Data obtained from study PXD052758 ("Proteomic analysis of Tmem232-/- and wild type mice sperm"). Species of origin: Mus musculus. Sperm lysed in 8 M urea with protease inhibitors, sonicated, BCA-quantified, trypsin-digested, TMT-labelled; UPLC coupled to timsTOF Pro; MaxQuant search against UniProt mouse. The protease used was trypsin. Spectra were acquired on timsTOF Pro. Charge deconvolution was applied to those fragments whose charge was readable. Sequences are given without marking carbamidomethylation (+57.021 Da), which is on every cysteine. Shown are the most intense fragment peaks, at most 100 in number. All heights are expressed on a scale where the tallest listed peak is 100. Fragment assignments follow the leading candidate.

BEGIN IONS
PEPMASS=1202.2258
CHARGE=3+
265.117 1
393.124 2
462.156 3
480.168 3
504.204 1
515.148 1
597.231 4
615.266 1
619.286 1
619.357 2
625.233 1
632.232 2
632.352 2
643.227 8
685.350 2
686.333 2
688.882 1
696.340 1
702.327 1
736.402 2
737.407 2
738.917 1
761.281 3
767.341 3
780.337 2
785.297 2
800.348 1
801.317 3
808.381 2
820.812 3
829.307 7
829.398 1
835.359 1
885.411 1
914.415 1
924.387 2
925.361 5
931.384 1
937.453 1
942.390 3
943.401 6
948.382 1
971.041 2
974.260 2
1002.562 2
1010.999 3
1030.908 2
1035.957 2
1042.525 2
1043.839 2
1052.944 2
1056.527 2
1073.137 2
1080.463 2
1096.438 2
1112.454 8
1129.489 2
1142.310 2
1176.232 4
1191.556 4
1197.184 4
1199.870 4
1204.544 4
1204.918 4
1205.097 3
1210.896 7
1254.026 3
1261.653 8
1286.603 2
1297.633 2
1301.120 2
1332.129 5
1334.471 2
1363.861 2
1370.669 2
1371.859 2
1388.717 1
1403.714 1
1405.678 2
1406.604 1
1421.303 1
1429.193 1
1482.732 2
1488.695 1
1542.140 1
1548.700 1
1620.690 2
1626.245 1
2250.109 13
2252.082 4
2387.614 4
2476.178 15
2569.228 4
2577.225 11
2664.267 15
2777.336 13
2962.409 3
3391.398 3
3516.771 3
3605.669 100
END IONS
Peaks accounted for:
ion	m/z
b4-H2O	462.16
b4	480.17
y5	619.36
b5	643.23
y13++	736.40
a6	801.32
b6	829.31
b7-H2O	924.39
b7-NH3	925.36
b7	942.39
y8	1002.56
y18++	1011.00
b9-H2O	1112.45
y11	1261.65
y24++	1332.13
y26	2962.41
Proposed peptides:
1) NDYSYWLSTPEPMPM(+15.99)SM(+15.99)APISGDNIRPFISR [more likely than not, 75%]
2) NDYSYWLSTPEPM(+15.99)PMSM(+15.99)APISGDNIRPFISR [less likely, 10%]
3) NDYSYWLSTPEPM(+15.99)PM(+15.99)SMAPISGDNIRPFISR [less likely, 5%]
Positional isomers that this scan does not fully resolve.
From protein: Collagen alpha-1(IV) chain (Col4a1, P02463)
Location: 1517-1547
Organism: Mus musculus
Neutral mass: 3603.656 Da